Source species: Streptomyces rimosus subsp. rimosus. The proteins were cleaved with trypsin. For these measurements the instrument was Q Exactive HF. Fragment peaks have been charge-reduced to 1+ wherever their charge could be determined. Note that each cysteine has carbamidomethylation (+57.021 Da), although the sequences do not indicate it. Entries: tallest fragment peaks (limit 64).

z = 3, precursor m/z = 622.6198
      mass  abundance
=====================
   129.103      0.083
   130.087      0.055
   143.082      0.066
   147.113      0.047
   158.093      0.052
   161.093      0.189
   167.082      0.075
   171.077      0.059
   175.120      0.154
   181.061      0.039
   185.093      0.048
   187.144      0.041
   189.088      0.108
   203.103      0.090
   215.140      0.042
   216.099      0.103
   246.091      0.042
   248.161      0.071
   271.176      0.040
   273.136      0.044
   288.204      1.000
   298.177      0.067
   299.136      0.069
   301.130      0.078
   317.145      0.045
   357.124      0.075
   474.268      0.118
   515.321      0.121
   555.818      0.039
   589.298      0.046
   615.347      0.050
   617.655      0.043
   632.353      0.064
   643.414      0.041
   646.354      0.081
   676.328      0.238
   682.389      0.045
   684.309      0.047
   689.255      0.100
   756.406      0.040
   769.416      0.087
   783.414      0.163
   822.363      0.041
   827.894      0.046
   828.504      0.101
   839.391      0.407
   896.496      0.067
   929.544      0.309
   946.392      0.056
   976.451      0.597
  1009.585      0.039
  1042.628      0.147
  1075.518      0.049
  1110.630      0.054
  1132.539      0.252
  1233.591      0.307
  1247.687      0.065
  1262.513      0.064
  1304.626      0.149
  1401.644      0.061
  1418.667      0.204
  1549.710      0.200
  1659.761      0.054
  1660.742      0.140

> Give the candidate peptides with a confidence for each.
* TSQMNATGVHYSDADLR [99%]

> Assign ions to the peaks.
y(2) (288.204); y(8) (976.451); y(7) (839.391); y(11) (1233.591); y(10) (1132.539); y(6) (676.328); y(13) (1418.667); y(14) (1549.710); a(2) (161.093); y(1) (175.120); y(12) (1304.626); y(15)-NH3 (1660.742); y(4) (474.268); b(2) (189.088); int. SQ (216.099); int. HY (301.130); b(3)-H2O (299.136); y(13)-NH3 (1401.644); b(2)-H2O (171.077); y(15)-H2O (1659.761); y(1)-NH3 (158.093); y(9) (1075.518); y(5) (589.298); b(3) (317.145); int. HY-CO (273.136); int. MN (246.091); y(7)-NH3 (822.363); y(2)-NH3 (271.176)

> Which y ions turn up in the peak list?
y1, y2, y4, y5, y6, y7, y8, y9, y10, y11, y12, y13 and y14.

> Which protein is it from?
Methoxymalonate biosynthesis protein (SRIMR7_12715, A0ABY3YZ74), residues 217 to 233.